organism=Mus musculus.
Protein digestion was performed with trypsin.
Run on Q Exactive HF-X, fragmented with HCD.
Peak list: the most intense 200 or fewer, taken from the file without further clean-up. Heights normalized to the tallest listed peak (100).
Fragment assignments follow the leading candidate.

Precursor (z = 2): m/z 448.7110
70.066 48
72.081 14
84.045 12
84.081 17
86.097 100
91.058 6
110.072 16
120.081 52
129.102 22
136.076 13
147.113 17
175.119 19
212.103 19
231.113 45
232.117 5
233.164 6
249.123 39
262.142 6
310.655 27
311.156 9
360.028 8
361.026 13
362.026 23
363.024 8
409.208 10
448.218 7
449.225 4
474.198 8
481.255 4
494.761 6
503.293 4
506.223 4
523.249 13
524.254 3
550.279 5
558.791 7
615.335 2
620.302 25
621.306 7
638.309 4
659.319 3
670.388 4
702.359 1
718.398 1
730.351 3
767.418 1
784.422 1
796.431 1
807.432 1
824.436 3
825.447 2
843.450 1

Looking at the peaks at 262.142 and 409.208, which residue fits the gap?
Measured gap 147.066 versus residue mass 147.068: a match to phenylalanine (F).

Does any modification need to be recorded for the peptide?
Nope.

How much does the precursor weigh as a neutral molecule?
The expression (m/z − 1.00728) × 2 evaluates to 895.407 Da.

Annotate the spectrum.
70.066	Imm-P
84.045	Imm-E-H2O
84.081	Imm-K-NH3
120.081	Imm-F
129.102	y1-H2O
147.113	y1
249.123	a2
262.142	y2
310.655	y5^2+
311.156	y5^2+ 13C
409.208	y3
474.198	internal PNFD
506.223	y4-NH3
523.249	y4
524.254	y4 13C
620.302	y5
621.306	y5 13C

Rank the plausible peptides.
1) EFPNFDK	0.99

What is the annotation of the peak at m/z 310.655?
What appears at m/z 310.655 is y5^2+, namely the last 5 residues (PNFDK), charge 2+.

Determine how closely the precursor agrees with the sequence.
With a calculated m/z of 448.7111, the error comes to -0.2 ppm.